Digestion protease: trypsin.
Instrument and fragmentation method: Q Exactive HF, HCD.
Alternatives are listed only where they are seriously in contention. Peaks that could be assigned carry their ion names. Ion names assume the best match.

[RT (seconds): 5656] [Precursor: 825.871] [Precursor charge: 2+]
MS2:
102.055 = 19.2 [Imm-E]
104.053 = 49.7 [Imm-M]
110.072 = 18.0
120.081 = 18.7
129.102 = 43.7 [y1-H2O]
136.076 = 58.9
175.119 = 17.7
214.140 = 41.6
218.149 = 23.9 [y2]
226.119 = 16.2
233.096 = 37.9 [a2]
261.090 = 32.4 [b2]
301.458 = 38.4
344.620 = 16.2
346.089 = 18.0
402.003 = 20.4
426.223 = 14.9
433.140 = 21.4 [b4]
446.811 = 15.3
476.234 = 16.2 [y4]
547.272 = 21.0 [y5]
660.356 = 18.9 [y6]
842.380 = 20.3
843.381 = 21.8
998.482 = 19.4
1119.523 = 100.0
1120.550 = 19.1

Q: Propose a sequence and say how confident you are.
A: MEDGVGC[Carbamidomethyl]LELAEEAK [99%]

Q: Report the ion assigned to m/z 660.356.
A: At m/z 660.356: y6, corresponding to the last 6 residues (LAEEAK), charge 1+.

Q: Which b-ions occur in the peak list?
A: b2 and b4.

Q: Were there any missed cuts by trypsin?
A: Missed cleavages: none.

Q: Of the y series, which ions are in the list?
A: y2, y4, y5 and y6.